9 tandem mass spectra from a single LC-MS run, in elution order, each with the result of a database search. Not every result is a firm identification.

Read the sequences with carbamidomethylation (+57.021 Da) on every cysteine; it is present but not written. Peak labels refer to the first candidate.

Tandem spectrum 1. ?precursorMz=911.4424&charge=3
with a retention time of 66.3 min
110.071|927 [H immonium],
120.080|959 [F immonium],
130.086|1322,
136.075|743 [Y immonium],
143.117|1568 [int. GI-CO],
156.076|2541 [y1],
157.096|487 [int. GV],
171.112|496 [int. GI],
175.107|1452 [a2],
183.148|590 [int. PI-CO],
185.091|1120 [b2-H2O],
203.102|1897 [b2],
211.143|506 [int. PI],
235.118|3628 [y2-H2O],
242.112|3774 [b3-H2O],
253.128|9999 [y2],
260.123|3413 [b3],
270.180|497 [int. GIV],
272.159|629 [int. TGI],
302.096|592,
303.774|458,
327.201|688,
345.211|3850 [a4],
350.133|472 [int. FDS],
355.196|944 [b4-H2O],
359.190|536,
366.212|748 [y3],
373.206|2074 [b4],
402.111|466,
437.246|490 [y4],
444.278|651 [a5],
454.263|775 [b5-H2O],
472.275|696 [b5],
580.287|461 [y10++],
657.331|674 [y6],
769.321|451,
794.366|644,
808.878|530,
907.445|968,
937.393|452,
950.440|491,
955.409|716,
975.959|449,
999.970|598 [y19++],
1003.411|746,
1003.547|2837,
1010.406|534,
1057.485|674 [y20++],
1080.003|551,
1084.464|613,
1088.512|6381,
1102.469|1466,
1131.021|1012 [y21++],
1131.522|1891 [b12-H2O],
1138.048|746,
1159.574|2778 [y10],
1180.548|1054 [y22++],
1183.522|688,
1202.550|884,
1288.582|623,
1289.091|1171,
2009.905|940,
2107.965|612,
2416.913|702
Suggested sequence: TTGIVFDSGDGVSHTVPIYEGYALPH
Chance of being right: 90%
Chemical formula: C124H182N30O40 | Calculated monoisotopic mass: 2731.3130 Da | Mass error: -2.8 ppm | Protein match: Actin, cytoplasmic-like (LOC116301916, A0A6P8IJM9) | Measured neutral mass: 2731.305 Da | Stretches of unproven order: S8-V16, P17-E20, G21-Y22

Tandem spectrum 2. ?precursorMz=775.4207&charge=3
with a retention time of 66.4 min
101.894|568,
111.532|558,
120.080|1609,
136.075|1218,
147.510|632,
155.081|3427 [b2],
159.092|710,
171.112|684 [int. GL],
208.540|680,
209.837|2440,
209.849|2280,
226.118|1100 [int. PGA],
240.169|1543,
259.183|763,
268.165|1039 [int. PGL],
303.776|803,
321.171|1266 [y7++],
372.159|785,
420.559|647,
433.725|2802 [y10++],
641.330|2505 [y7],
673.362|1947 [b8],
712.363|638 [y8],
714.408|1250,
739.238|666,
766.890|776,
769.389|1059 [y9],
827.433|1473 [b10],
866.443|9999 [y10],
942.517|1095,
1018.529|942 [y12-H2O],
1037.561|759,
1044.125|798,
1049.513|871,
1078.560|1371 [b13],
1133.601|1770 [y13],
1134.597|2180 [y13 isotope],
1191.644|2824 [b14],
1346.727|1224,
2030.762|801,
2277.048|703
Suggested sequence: GPPGPPGLPGPPGLPGLPGAPAGPSGR
Chance of being right: 90%
Chemical formula: C106H166N30O29 | Calculated monoisotopic mass: 2323.2437 Da | Mass error: -1.5 ppm | Measured neutral mass: 2323.240 Da | Stretches of unproven order: G1-P2, P3-L8, P9-G10, P11-G13, P15-L17, P21-R27

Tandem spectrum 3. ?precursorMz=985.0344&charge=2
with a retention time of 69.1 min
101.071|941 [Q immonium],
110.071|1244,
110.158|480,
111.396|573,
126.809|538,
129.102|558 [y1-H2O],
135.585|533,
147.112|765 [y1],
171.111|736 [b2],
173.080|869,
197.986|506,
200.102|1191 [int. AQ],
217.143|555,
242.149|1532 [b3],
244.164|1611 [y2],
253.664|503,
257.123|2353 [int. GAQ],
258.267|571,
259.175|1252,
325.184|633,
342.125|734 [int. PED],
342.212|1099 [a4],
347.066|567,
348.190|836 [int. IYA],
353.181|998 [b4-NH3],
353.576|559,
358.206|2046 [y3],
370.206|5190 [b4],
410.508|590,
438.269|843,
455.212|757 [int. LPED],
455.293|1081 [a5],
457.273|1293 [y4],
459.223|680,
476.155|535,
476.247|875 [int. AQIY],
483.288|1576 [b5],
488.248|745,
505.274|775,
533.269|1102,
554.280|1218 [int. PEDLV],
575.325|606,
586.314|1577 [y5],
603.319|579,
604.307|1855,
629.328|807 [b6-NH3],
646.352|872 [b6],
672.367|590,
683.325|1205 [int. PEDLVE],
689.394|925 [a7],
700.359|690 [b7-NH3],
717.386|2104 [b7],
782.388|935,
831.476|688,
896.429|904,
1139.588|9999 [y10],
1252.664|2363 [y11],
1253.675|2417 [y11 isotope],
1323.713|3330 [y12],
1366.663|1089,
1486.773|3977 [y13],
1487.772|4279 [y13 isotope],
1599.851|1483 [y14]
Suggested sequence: IGAQIYALPEDLVEVNPK
Chance of being right: 75%
Measured neutral mass: 1968.054 Da

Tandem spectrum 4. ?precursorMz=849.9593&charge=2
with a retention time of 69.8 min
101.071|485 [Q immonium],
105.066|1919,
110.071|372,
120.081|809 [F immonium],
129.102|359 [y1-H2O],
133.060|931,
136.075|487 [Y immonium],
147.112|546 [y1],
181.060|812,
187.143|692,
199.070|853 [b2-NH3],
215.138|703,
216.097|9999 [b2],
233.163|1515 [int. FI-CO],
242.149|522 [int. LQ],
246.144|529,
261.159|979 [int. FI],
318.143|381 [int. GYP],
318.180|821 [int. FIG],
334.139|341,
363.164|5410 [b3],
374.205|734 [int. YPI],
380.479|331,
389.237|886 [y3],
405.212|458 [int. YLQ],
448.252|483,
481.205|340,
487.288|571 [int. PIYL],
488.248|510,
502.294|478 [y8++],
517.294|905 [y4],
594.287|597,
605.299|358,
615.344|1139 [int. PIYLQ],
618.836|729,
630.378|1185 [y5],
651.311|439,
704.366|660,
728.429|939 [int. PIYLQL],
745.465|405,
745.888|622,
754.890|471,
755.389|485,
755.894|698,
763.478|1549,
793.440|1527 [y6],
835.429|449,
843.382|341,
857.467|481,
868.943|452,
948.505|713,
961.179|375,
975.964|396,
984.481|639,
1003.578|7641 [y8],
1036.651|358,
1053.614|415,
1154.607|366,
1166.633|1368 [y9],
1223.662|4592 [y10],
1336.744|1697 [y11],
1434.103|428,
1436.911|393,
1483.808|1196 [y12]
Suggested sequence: SQFIGYPIYLQLEK
Chance of being right: 99%
Chemical formula: C82H123N17O22 | Calculated monoisotopic mass: 1697.9029 Da | Mass error: +0.7 ppm | Protein match: Heat shock protein HSP 90-alpha-like (LOC116301725, A0A6P8IJR4) | Measured neutral mass: 1697.904 Da | Stretches of unproven order: S1-Q2, P7-I8, L12-E13

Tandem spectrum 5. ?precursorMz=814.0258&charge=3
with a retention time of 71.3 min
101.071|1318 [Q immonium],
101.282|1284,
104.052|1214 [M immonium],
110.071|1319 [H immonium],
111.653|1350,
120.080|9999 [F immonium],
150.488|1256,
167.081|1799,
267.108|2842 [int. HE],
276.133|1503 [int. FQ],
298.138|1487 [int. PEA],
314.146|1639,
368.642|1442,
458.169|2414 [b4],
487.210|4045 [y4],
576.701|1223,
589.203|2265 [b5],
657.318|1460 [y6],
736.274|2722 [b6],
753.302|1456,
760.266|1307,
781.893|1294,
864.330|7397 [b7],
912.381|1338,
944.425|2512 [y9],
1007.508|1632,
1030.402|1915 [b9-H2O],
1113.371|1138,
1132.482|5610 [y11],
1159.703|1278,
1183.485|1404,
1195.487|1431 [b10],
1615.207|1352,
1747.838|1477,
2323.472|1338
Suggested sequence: CPEAMFQPSFLGMESAGIHETT
Chance of being right: 90%
Chemical formula: C105H158N26O35S3 | Calculated monoisotopic mass: 2439.0545 Da | Mass error: +0.4 ppm | Protein match: Actin, cytoplasmic-like (LOC116305986, A0A6P8IXP3) | Measured neutral mass: 2439.056 Da | Stretches of unproven order: C1-A4, P8-F10, G12-M13, E14-A16, G17-I18, H19-T22

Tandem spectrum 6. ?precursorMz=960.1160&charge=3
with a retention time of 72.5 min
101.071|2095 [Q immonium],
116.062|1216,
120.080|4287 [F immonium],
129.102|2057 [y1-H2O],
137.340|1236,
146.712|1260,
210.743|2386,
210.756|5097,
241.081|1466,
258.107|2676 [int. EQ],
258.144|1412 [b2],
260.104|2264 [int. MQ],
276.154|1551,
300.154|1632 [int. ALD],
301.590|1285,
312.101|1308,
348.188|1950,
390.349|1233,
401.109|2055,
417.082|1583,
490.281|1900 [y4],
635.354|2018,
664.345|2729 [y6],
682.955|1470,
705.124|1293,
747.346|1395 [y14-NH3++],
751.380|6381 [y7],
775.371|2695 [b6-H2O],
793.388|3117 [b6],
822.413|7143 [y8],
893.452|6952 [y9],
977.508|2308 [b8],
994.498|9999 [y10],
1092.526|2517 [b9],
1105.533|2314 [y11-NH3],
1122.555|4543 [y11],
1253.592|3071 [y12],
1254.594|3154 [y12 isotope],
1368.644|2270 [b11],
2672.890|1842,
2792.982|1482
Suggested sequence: EKLCYVALDFEQEMQTAASSSSLE[Methyl]K
Chance of being right: 55%
Measured neutral mass: 2877.326 Da

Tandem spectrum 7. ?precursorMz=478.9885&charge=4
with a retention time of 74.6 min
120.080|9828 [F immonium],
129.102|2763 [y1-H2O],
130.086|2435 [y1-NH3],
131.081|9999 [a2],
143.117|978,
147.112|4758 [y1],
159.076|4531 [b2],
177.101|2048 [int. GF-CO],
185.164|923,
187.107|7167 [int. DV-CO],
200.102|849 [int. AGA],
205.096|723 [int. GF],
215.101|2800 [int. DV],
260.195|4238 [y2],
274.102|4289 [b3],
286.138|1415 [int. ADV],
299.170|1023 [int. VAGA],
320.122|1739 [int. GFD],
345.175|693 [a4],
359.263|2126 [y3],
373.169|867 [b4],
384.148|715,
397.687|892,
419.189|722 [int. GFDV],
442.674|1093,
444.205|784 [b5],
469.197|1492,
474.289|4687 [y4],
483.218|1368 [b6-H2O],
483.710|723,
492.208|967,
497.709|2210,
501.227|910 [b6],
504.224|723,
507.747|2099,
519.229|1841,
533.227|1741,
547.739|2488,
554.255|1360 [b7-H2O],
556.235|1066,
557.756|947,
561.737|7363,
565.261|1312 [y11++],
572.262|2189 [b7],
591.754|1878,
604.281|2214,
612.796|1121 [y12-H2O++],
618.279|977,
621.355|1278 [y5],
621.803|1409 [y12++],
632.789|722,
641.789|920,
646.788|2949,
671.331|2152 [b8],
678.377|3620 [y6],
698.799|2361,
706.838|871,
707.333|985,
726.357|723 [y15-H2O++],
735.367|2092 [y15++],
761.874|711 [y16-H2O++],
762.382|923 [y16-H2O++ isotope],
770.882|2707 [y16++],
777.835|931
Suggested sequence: SADVAGAVIDGAGLGFDVLK with a calcium ion in place of two protons (+37.947 Da) (unlocalised)
Chance of being right: 90%
Measured neutral mass: 1911.925 Da

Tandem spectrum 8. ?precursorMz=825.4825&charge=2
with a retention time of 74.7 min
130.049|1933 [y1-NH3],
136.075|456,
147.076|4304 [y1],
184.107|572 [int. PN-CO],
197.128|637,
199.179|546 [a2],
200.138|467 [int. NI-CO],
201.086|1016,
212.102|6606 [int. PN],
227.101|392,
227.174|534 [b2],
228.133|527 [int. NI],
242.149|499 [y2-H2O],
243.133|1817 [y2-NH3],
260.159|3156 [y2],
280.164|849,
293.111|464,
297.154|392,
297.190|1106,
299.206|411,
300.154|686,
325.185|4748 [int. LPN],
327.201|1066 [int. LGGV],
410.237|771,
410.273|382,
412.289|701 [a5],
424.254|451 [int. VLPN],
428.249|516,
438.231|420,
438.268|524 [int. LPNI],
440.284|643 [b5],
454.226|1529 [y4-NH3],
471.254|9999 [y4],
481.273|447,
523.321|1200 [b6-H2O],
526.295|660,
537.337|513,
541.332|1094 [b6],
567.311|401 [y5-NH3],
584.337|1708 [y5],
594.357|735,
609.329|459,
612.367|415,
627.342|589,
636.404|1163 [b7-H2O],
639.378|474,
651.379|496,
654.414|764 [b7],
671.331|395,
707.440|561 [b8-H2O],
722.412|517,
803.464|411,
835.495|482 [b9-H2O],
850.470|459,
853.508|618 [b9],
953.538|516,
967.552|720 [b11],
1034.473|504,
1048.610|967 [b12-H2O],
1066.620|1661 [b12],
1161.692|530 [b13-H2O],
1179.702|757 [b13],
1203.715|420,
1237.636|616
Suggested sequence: LLGGVTIAQGGVLPNIQ
Chance of being right: 99%
Chemical formula: C74H128N20O22 | Calculated monoisotopic mass: 1648.9512 Da | Mass error: -0.5 ppm | Measured neutral mass: 1648.950 Da | Stretches of unproven order: G3-V5, A8-Q9, P14-N15

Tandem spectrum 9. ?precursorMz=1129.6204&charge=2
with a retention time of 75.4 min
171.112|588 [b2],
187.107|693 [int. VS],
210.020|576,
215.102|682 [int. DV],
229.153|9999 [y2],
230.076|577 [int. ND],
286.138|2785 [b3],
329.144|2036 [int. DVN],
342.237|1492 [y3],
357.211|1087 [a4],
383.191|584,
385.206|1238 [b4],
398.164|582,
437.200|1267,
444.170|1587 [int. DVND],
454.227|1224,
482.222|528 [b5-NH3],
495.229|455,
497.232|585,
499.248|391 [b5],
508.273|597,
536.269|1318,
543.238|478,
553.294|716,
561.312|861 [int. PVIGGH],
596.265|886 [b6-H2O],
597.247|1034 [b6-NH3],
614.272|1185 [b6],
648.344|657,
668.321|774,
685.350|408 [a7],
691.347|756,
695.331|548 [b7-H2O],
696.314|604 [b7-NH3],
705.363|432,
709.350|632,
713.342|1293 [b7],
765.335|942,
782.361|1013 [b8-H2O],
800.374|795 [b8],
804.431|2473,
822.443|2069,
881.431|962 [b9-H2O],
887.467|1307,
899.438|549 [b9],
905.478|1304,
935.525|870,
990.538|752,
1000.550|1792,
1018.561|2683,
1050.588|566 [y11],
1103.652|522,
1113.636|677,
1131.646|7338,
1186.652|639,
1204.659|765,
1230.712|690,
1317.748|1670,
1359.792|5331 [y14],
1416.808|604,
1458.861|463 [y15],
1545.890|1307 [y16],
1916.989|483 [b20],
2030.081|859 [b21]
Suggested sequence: GLDVNDVSVPVIGGHSGVTILPL
Chance of being right: 99%
Chemical formula: C101H168N26O32 | Calculated monoisotopic mass: 2257.2318 Da | Mass error: -2.5 ppm | Protein match: Malate dehydrogenase (LOC116287870, A0A6P8H4G2) | Measured neutral mass: 2257.226 Da | Stretches of unproven order: G1-L2, P10-I12, G13-I20, P22-L23

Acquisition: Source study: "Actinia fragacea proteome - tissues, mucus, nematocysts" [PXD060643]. The sample derives from Actinia fragacea. Sample details: extract: SDT buffer protein extract, trypsin digest. Peptides were produced with trypsin as the protease. The mass spectrometer used for acquisition was Q Exactive HF.